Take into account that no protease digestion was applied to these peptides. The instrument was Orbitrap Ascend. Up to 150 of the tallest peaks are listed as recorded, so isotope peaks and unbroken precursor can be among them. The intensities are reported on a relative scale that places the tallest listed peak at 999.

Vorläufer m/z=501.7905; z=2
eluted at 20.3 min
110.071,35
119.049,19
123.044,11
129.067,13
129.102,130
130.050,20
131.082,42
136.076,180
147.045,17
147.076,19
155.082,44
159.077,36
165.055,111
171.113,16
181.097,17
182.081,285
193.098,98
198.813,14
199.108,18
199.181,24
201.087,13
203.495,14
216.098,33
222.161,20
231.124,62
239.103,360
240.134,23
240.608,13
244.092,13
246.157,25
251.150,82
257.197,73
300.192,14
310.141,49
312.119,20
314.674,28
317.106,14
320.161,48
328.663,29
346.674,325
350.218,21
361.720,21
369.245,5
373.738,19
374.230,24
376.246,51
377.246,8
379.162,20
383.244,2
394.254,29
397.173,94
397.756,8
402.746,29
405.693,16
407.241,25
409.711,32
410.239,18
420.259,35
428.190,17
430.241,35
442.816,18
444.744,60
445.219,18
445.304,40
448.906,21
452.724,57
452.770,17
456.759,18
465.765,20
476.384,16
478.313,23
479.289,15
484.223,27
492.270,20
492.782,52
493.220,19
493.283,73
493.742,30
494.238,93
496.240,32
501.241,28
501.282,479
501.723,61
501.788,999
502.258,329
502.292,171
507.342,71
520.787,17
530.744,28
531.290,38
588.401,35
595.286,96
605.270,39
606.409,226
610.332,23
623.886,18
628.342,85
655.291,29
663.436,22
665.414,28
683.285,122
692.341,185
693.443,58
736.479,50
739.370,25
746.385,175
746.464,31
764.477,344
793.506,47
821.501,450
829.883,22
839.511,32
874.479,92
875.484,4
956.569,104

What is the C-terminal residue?
Tyrosine, i.e. Y.

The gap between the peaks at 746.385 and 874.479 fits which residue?
Measured gap 128.094 versus residue mass 128.095: a match to lysine (K).

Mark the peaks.
110.071: H immonium, 129.067: internal AG, 131.082: internal SA-CO, 136.076: Y immonium, 159.077: internal SA, 182.081: y1, 216.098: internal SAG, 239.103: y2, 251.150: internal HL, 257.197: b2, 300.192: internal LVS, 310.141: y3, 350.218: internal HLV, 373.738: b7-H2O 2+, 374.230: b7-NH3 2+, 376.246: b3-H2O, 377.246: b3-H2O isotope, 379.162: y4-H2O, 394.254: b3, 397.173: y4, 478.313: internal KHLV, 492.782: parent-H2O 2+, 496.240: y5, 501.788: parent 2+, 502.292: parent 2+ isotope, 507.342: b4, 588.401: b5-H2O, 606.409: b5, 693.443: b6, 736.479: a7, 746.385: y7, 746.464: b7-H2O, 764.477: b7, 793.506: a8, 821.501: b8, 874.479: y8, 875.484: y8 isotope

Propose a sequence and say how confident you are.
KKHLVSAGY
Match probability: 0.99

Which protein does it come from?
Bifunctional polynucleotide phosphatase/kinase (PNKP, Q96T60), residues 383 to 391.